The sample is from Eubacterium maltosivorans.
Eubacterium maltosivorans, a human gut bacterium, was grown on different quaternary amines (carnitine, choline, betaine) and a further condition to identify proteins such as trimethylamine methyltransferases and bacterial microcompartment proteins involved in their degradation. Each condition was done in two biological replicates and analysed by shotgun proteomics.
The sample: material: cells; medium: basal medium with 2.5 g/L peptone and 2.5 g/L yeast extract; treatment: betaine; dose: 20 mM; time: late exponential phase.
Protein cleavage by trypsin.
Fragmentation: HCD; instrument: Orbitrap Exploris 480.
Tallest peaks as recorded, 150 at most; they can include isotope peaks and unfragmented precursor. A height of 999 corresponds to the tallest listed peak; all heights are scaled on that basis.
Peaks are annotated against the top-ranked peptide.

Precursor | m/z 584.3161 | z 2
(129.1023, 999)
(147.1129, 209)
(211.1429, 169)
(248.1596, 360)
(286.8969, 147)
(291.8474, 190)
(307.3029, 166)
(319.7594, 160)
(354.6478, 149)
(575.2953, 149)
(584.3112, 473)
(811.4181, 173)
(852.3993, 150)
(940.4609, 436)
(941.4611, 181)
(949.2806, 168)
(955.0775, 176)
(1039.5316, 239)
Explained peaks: y1 +K (147.1129), y2 +T (248.1596), y7 (811.4181), y8 +E (940.4609), y9 +V (1039.5316), y1-H2O (129.1023), b2-NH3 (211.1429), prec^2 (584.3112), y8+i (941.4611)
Best candidate: KVEVVSYDTK [very strong, 99%]
Modified residues: none; Elemental formula: C52H86N12O18; Monoisotopic mass: 1166.6183 Da; Bond coverage: 5 of 9; Source protein: Amino acid-binding protein (CPZ25_019040, A0A4P9CEZ6); Organism: Eubacterium maltosivorans; Observed mass: 1166.618 Da; Order taken from the database: V4-D8